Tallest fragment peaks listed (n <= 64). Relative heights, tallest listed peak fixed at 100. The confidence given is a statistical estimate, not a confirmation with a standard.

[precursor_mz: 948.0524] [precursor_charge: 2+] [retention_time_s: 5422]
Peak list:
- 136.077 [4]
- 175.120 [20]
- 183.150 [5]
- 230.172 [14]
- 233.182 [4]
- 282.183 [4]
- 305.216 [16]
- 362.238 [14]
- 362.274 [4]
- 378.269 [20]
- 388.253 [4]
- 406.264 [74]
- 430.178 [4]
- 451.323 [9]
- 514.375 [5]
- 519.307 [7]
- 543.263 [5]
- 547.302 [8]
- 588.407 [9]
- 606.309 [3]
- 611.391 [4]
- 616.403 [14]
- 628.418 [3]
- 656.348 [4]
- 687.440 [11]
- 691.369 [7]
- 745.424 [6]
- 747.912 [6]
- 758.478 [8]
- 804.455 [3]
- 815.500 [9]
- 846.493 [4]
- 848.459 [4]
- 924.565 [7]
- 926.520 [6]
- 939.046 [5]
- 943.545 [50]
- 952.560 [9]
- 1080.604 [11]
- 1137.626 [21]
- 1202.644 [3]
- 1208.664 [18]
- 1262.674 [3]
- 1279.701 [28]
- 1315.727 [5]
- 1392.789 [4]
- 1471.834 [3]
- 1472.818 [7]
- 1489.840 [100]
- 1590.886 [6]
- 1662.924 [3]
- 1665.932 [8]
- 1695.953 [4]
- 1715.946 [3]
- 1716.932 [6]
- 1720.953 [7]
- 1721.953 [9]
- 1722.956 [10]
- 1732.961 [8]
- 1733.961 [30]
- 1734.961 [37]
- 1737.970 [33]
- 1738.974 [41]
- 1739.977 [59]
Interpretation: (tmtpro)-TPIAAGHPSMNLLLR
Conf.: near certain, 99%
Not ruled out: n/a
Modifications: a TMTpro tag on the N-terminus; Share of listed intensity explained: 60%; Cleavages seen: 13 of 14; Source protein: Isocitrate dehydrogenase [NAD] subunit alpha, mitochondrial (Idh3a, Q9D6R2); Position in protein: 101-115; Observed mass: 1894.090 Da; Order taken from the database: S9-M10
Peak annotations:
175.120: y1
282.183: internal PIA
305.216: tag ion
378.269: a1
406.264: b1
430.178: internal PSMN
514.375: y4
543.263: internal PSMNL
547.302: internal PIAAGH
588.407: a3
611.391: y5-NH3
616.403: b3
628.418: y5
656.348: internal PSMNLL
687.440: b4
691.369: b11++
745.424: y14++
747.912: b12++
758.478: b5
804.455: b13++
815.500: b6
846.493: y7
924.565: a7
926.520: y8-NH3
939.046: parent-H2O++
943.545: y8
952.560: b7
1080.604: y9
1137.626: y10
1208.664: y11
1262.674: y12-NH3
1279.701: y12
1392.789: y13
1471.834: y14-H2O
1472.818: y14-NH3
1489.840: y14
1590.886: b13-NH3

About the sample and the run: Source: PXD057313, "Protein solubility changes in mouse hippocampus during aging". The analysed material came from Mus musculus. Sample details: run type: fraction series; material: hippocampus; fraction: 12. Cleavage enzyme: trypsin. Fragment spectra were generated by HCD and measured on Orbitrap Exploris 480.